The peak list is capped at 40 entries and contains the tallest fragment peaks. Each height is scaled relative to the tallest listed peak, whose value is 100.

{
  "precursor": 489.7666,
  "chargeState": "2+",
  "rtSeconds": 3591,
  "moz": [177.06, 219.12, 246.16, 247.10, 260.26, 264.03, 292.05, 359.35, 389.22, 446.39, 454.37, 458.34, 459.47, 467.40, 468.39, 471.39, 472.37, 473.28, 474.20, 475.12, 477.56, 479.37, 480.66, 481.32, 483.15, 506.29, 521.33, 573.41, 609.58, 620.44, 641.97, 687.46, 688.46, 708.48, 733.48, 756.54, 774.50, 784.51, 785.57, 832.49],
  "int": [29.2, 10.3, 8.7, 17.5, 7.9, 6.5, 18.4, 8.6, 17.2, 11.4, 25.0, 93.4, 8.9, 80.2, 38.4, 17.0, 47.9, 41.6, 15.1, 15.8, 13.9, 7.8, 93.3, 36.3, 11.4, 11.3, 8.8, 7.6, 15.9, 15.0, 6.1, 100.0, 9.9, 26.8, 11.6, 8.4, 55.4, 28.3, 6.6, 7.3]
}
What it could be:
#1 [+57.0215]-FSNDVIVK - 80%
Observed mass: 977.519 Da
Assigned peaks: 177.06 -> a1, 246.16 -> y2, 264.03 -> a2, 292.05 -> b2, 359.35 -> y3, 389.22 -> b3-NH3, 458.34 -> y4, 459.47 -> y4 isotope, 480.66 -> precursor-H2O^2+, 521.33 -> b4, 573.41 -> y5, 620.44 -> b5, 687.46 -> y6, 688.46 -> y6 isotope, 733.48 -> b6, 756.54 -> y7-H2O, 774.50 -> y7, 832.49 -> b7

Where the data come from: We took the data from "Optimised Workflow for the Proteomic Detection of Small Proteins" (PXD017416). The analysed material came from Bacillus subtilis subsp. subtilis str. 168. Experimental condition: strain: 168 trp+; material: cells; extract: Lys-C digest; method: LTQ Orbitrap Elite, CID. Fragment ions were generated by CID. Fragments were measured at unit resolution, so match them within 0.5 m/z.